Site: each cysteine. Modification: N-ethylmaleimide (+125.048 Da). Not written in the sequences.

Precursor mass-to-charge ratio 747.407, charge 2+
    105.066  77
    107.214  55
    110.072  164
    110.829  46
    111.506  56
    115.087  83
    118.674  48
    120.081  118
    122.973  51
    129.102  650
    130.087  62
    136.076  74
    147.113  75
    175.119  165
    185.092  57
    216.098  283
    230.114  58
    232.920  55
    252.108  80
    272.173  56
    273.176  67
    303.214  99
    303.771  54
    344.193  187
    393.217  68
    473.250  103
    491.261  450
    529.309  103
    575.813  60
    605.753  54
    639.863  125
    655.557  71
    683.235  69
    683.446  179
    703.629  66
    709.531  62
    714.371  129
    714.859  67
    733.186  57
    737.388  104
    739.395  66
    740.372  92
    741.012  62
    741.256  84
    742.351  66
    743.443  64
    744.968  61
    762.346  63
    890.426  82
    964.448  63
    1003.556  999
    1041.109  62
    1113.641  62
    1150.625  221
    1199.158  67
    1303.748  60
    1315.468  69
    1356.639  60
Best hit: SQKFPYTIPEKR
Estimated confidence: 99%
Other possibilities: none
Mods: none
Theoretical neutral mass: 1492.8038 Da
From protein: Leucine-rich PPR motif-containing protein, mitochondrial (bsf, Q9VJ86)
Measured neutral mass: 1492.799 Da
Order not fixed by the main ion series: S1-Q2, P5-Y6, T7-I8, P9-E10
Peak assignments: 120.081 F immonium; 136.076 Y immonium; 175.119 y1+; 216.098 b2+; 303.214 y2+; 344.193 b3+; 473.250 b4-H2O+; 491.261 b4+; 529.309 y4+; 575.813 y9++; 639.863 y10++; 743.443 y6+; 1003.556 y8+; 1150.625 y9+

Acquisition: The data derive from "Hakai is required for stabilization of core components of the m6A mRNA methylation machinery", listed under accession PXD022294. Species of origin: Drosophila melanogaster. The sample: strain: S2R+; material: cells; genotype: control knockdown (lacZ dsRNA). Enzyme used for proteolysis: trypsin. Tandem mass spectra were obtained on Q Exactive Plus by means of HCD fragmentation.